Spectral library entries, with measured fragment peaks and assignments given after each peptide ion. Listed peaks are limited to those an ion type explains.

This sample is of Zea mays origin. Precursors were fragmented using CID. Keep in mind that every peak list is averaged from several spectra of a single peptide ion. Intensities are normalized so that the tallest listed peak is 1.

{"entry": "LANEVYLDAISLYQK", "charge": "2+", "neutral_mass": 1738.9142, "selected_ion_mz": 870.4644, "MZ": [299.1657, 343.1531, 400.2121, 414.1891, 428.2075, 438.2275, 499.2769, 510.2493, 527.2744, 551.3101, 638.3408, 673.3056, 690.3378, 751.4204, 803.4232, 822.4607, 861.4438, 861.9436, 937.4853, 989.4830, 1050.5703, 1213.6320, 1312.6989], "rel_int": [0.188, 0.284, 0.259, 0.312, 0.871, 0.282, 0.356, 0.317, 0.884, 0.382, 0.690, 0.371, 0.566, 0.335, 0.189, 0.437, 0.215, 0.306, 0.710, 0.249, 0.775, 1.000, 0.255], "annotation": ["b_3", "NEV internal", "a_4", "ANEV internal", "b_4", "y_3", "a_5", "b_5-NH3", "b_5", "y_4", "y_5", "b_6-NH3", "b_6", "y_6", "b_7", "y_7", "prec-H2O(2+)", "prec-NH3(2+)", "y_8", "b_9", "y_9", "y_10", "y_11"]}
Posterior probability: 0.99

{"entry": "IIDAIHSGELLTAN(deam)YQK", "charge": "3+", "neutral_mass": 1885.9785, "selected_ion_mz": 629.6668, "MZ": [199.1759, 437.2061, 438.2253, 553.2510, 624.2890, 681.3260, 725.3346, 737.8683, 773.3906, 821.8958, 822.3961, 830.8999, 838.4202, 887.4407, 951.5014, 1049.5500, 1224.5917], "rel_int": [0.103, 0.182, 0.247, 0.343, 0.447, 0.345, 0.915, 0.092, 0.125, 0.183, 0.202, 1.000, 0.328, 0.442, 0.097, 0.361, 0.196], "annotation": ["a_2", "DAIH internal", "y_3", "y_4", "y_5", "y_12(2+)", "y_6", "y_13(2+)", "y_14(2+)", "y_15-H2O(2+)", "y_15-NH3(2+)", "y_15(2+)", "y_7", "y_16(2+)", "y_8", "b_10", "y_11"]}
Posterior probability: 0.95
Runners-up: IIDAIHSGELLTANYQ(deam)K (0.05)